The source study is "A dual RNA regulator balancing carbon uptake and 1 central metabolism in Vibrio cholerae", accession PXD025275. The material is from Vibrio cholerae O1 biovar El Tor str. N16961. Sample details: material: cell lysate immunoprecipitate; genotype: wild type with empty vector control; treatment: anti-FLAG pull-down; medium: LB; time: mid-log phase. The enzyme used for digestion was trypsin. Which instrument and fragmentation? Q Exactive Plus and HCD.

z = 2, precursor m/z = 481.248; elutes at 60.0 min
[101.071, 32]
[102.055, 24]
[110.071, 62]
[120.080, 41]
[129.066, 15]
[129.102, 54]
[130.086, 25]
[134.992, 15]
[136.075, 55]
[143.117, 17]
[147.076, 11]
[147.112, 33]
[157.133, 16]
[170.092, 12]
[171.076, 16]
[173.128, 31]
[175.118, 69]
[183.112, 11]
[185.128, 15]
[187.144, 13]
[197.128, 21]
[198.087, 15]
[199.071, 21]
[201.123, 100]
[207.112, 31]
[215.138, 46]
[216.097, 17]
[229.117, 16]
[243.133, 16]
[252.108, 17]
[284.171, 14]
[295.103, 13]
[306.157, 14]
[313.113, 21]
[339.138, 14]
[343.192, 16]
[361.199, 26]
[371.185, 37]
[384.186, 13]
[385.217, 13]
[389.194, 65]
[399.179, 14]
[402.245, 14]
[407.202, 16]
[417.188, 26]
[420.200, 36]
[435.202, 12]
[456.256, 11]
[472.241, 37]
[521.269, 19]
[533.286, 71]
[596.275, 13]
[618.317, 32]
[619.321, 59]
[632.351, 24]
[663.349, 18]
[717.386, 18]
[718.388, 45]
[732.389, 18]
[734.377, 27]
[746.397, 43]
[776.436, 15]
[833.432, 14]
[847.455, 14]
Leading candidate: QSNVLNMR
Match probability: 99%
Molecular formula: C38H68N14O13S
Theoretical neutral mass: 960.4811 Da
Explained intensity: 24%
Protein: Iron(III) ABC transporter, ATP-binding protein (VC_A0230, Q9KMT9)
Location: 82-89
Observed mass: 960.481 Da
Order not shown by the fragments: none
Fragment annotation:
[101.071, 32] "a(1)"
[102.055, 24] "unassigned"
[110.071, 62] "unassigned"
[120.080, 41] "unassigned"
[129.066, 15] "unassigned"
[129.102, 54] "unassigned"
[130.086, 25] "unassigned"
[134.992, 15] "unassigned"
[136.075, 55] "unassigned"
[143.117, 17] "unassigned"
[147.076, 11] "unassigned"
[147.112, 33] "unassigned"
[157.133, 16] "unassigned"
[170.092, 12] "unassigned"
[171.076, 16] "unassigned"
[173.128, 31] "unassigned"
[175.118, 69] "y(1)"
[183.112, 11] "unassigned"
[185.128, 15] "unassigned"
[187.144, 13] "unassigned"
[197.128, 21] "unassigned"
[198.087, 15] "b(2)-18"
[199.071, 21] "b(2)-17"
[201.123, 100] "unassigned"
[207.112, 31] "unassigned"
[215.138, 46] "unassigned"
[216.097, 17] "b(2)"
[229.117, 16] "unassigned"
[243.133, 16] "unassigned"
[252.108, 17] "unassigned"
[284.171, 14] "unassigned"
[295.103, 13] "unassigned"
[306.157, 14] "y(2)"
[313.113, 21] "b(3)-17"
[339.138, 14] "unassigned"
[343.192, 16] "unassigned"
[361.199, 26] "unassigned"
[371.185, 37] "unassigned"
[384.186, 13] "unassigned"
[385.217, 13] "unassigned"
[389.194, 65] "unassigned"
[399.179, 14] "unassigned"
[402.245, 14] "unassigned"
[407.202, 16] "unassigned"
[417.188, 26] "unassigned"
[420.200, 36] "y(3)"
[435.202, 12] "unassigned"
[456.256, 11] "unassigned"
[472.241, 37] "precursor-18(2+)"
[521.269, 19] "unassigned"
[533.286, 71] "y(4)"
[596.275, 13] "unassigned"
[618.317, 32] "unassigned"
[619.321, 59] "unassigned"
[632.351, 24] "y(5)"
[663.349, 18] "unassigned"
[717.386, 18] "unassigned"
[718.388, 45] "unassigned"
[732.389, 18] "unassigned"
[734.377, 27] "unassigned"
[746.397, 43] "y(6)"
[776.436, 15] "unassigned"
[833.432, 14] "y(7)"
[847.455, 14] "unassigned"